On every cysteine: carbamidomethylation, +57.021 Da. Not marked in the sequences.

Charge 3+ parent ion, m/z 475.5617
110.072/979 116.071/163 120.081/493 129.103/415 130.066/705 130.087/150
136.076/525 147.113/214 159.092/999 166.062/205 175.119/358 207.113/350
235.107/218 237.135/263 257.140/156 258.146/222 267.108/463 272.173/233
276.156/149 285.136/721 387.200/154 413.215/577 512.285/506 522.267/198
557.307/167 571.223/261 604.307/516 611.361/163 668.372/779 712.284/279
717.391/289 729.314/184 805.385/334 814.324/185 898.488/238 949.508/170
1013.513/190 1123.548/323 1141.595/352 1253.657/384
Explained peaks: 147.113 y1 +K | 276.156 y2 +E | 413.215 y3 +H | 207.113 y3(2+) | 512.285 y4 +V | 611.361 y5 +V | 668.372 y6 +G | 285.136 b2 +FH | 571.223 b5 +GDN | 814.324 b7 +WG | 129.103 y1-H2O | 130.087 y1-NH3 | 258.146 y2-H2O | 130.066 y2-NH3(2+) | 257.140 a2 | 237.135 internal VH | 267.108 internal HE | 110.072 immonium H | 120.081 immonium F | 159.092 immonium W
Suggested sequence: FHGDNWGVVHEK
Conf.: 99%
Modifications: none
Precursor error: -0.0 ppm
Bond coverage: 8 of 11
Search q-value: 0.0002
Species: Trypanosoma brucei
Precursor neutral mass: 1423.663 Da
Order not shown by the fragments: F1-H2, G3-N5

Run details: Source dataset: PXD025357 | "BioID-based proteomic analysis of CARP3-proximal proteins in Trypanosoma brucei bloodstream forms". The sample material stems from Trypanosoma brucei. Sample details: material: cells; time: bloodstream form. Proteins were cut into peptides with trypsin. The measurements were made on Q Exactive. Fragments with a clear isotope pattern were recalculated as singly charged ions.